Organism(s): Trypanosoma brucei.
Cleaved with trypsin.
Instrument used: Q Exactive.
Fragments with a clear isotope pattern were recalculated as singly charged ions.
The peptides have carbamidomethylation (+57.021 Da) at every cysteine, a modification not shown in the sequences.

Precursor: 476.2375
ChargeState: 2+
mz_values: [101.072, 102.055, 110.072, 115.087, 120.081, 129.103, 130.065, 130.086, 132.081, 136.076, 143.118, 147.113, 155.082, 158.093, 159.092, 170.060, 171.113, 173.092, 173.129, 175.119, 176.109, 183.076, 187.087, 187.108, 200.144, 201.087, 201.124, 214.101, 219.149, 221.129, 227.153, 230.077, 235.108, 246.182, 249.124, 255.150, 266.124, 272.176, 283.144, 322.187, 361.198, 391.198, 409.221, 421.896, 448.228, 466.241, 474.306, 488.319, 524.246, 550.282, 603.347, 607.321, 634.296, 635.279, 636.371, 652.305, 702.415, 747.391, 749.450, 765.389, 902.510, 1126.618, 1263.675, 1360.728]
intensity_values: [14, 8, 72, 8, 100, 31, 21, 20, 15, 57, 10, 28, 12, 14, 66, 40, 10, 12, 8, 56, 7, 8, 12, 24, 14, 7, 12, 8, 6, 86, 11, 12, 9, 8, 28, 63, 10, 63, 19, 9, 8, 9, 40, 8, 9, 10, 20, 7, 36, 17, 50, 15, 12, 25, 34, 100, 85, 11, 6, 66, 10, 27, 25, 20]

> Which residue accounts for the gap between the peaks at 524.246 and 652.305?
A gap of 128.059 fits glutamine (Q), residue mass 128.059.

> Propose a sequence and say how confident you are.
{"WLQDSFR": "confident"}

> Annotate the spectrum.
175.12 -> y_1+, 322.19 -> y_2+, 409.22 -> y_3+, 524.25 -> y_4+, 652.31 -> y_5+, 765.39 -> y_6+, 158.09 -> y_1-NH3+, 634.30 -> y_5-H2O+, 635.28 -> y_5-NH3+, 272.18 -> a_2+, 101.07 -> Q immonium, 120.08 -> F immonium, 159.09 -> W immonium